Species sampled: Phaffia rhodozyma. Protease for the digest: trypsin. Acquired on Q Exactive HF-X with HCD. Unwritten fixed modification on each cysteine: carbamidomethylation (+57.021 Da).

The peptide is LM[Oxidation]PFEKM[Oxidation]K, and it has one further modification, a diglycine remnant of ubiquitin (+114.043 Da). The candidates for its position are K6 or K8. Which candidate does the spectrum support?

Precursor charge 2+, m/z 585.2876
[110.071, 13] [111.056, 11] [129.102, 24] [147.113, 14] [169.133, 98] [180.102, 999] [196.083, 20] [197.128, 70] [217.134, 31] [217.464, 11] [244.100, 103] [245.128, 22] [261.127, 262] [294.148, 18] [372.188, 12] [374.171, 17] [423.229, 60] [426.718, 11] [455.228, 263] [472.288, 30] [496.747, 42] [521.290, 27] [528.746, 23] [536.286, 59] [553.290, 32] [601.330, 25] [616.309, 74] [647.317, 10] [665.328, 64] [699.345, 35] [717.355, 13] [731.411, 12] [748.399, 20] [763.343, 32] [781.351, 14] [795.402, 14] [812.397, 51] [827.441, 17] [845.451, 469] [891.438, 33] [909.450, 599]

The ion evidence from y(1) at 147.113 and y(2) at 294.148 matches a modified K6 and not a modification on K8. The modified site is K6, giving LM[Oxidation]PFEK[GG]M[Oxidation]K.

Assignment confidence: very strong, 99%
Ions assigned: y(6) 909.45, y(6)-64 845.45, y(6)(2+) 455.23, b(2) 261.13, int(PFEK[GG]) 616.31, b(2)-64 197.13, y(4) 665.33, y(6)-64(2+) 423.23, y(3) 536.29, y(5) 812.40, y(7)-64(2+) 496.75, y(6)-18 891.44, precursor-64(2+) 553.29, int(PFEK[GG]M[Oxidation]) 763.34, y(3)-64 472.29, y(4)-64 601.33, y(1)-18 129.10, y(7)(2+) 528.75, y(5)-64 748.40, y(2) 294.15, int(PFE) 374.17, y(1) 147.11, y(4)-18 647.32